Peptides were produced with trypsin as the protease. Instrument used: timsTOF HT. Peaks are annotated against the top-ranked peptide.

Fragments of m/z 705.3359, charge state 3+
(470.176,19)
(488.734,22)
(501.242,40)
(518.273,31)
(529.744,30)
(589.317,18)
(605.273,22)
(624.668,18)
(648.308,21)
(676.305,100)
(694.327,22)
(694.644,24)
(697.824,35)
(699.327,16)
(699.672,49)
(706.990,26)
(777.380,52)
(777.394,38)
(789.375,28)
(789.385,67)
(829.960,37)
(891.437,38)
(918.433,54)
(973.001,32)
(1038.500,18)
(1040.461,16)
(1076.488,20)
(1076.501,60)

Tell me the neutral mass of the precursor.
With 1.00728 as the proton mass, (m/z − 1.00728) × 3 = 2112.986 Da.

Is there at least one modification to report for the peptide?
Negative.

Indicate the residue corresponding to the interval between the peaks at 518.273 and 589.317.
The spacing comes out at 71.044. That corresponds to alanine (A), residue mass 71.037.

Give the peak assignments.
518.273 -> y4; 589.317 -> y5; 777.380 -> y7; 891.437 -> y8; 1038.500 -> y9; 605.273 -> b5; 676.305 -> b6; 789.385 -> b7; 918.433 -> b8; 1076.501 -> b10; 697.824 -> b13++; 501.242 -> b9-H2O++; 529.744 -> b10-H2O++; 648.308 -> a6; 699.327 -> prec-H2O+++; 699.672 -> prec-NH3+++

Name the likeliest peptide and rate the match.
* RDEFGAIETGFNGMAEELK: 0.99

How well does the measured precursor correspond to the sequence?
Referenced to the computed m/z of 705.3335, the error is +3.4 ppm.

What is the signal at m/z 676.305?
The peak at m/z 676.305 is assigned to b6, which represents the first 6 residues (RDEFGA), charge 1+.